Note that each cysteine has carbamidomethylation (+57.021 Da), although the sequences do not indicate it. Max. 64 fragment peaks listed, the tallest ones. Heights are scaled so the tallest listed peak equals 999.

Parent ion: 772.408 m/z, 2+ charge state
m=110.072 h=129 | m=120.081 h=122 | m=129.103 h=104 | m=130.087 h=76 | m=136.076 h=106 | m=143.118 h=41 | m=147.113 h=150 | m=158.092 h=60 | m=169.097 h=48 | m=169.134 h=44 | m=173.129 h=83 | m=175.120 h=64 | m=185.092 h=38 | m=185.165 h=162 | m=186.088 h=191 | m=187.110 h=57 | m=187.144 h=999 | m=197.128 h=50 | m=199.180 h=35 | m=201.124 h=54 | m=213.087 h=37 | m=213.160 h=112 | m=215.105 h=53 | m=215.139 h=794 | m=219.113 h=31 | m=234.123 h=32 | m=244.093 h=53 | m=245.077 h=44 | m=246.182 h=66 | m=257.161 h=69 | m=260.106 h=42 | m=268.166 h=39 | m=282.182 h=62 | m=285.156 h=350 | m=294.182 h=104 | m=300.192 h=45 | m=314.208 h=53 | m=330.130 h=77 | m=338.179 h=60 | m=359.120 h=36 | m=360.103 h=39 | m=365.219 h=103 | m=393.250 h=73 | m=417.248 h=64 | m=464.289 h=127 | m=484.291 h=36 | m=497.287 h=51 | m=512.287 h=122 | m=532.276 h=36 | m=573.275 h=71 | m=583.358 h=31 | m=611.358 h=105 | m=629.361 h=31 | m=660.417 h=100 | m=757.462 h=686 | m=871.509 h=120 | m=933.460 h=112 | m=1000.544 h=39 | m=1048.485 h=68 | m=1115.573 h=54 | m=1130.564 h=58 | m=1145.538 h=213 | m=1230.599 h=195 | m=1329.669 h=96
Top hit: TLVDDENPPVAFVK
Posterior probability: 0.99
Alternative assignments: n/a
Molecular formula: C70H110N16O23; Monoisotopic mass: 1542.7930 Da; Bond coverage: 10 of 13; Organism: Caenorhabditis elegans; Order not fixed by the main ion series: T1-L2, P8-V10
Fragment matches:
120.081	immonium F
129.103	y1-H2O
130.087	y1-NH3
147.113	y1
185.165	LV-CO internal
187.110	VD-CO internal
187.144	a2
197.128	b2-H2O
213.160	LV internal
215.105	VD internal
215.139	b2
219.113	AF internal
244.093	EN internal
245.077	DE internal
246.182	y2
268.166	PVA internal
294.182	PPV internal
314.208	b3
330.130	VDD internal
359.120	DEN internal
360.103	DDE internal
365.219	PPVA internal
393.250	y3
417.248	VAFV internal
464.289	y4
512.287	PPVAF internal
611.358	PPVAFV internal
757.462	y7
871.509	y8
1000.544	y9
1115.573	y10
1230.599	y11
1329.669	y12

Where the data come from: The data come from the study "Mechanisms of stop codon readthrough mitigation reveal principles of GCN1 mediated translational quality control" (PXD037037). Organisms in this study: Caenorhabditis elegans and Homo sapiens. Enzymatic digestion was performed using trypsin. Fragmentation by HCD; spectra measured on Q Exactive HF.